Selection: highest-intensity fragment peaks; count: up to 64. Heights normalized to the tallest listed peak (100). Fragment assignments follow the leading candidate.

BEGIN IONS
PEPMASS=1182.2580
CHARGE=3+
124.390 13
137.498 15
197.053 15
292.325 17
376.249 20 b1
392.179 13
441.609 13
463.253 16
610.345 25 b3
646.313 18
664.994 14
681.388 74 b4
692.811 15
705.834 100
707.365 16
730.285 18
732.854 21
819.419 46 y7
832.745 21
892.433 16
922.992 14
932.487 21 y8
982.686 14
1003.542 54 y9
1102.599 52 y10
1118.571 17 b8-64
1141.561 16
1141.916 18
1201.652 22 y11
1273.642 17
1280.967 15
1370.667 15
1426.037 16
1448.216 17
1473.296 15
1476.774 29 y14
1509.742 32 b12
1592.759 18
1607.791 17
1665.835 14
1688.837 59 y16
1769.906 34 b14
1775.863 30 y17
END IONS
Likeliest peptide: (+304.21)-ASFAPM(+15.99)EQGNGVFLSPDGSMVVAIASNC(+57.02)LVR
Confidence in the match: very likely
Mass error: +1.5 ppm; Explained intensity: 49%; Species: Phaeodactylum tricornutum; Measured neutral mass: 3543.752 Da

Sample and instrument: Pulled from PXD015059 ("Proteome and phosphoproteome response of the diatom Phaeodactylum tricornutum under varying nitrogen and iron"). The origin of the sample is Phaeodactylum tricornutum. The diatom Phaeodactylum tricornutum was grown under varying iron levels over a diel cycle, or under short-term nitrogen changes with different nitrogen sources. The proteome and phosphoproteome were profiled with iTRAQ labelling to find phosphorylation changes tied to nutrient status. The sample: material: cells. Proteolytic enzyme: trypsin. Recorded on LTQ Orbitrap Velos.